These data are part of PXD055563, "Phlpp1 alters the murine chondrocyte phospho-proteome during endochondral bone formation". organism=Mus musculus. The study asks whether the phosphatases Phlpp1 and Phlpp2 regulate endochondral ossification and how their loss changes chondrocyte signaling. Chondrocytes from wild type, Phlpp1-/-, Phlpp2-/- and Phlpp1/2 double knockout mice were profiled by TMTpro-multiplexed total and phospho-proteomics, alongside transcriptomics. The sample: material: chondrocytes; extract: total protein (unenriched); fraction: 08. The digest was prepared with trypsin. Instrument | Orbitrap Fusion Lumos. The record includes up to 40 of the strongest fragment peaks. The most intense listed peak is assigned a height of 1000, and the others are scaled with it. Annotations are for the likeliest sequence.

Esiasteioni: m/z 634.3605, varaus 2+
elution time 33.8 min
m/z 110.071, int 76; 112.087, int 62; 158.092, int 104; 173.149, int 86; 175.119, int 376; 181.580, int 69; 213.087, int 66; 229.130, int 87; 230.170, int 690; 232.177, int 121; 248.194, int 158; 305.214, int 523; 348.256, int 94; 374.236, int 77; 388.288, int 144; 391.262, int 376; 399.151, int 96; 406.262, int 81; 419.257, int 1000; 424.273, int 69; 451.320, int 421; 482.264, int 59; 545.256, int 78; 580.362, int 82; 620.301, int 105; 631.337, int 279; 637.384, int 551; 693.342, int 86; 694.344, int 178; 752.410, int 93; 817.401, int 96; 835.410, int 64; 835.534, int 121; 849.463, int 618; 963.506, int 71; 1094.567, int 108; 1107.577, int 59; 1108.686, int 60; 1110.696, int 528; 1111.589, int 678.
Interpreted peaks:
419.26	b2
849.46	y5
637.38	y3
305.21	tag ion
451.32	y1
391.26	a2
631.34	b4
817.40	b6
399.15	GPDE internal
752.41	y4
Rank 1: (+304.21)-GGPDEGK(+304.21)
Reliability: low, 45%
Other possibilities: (+304.21)-GGPEDGK(+304.21) - very low, 25%; other - very low, 30%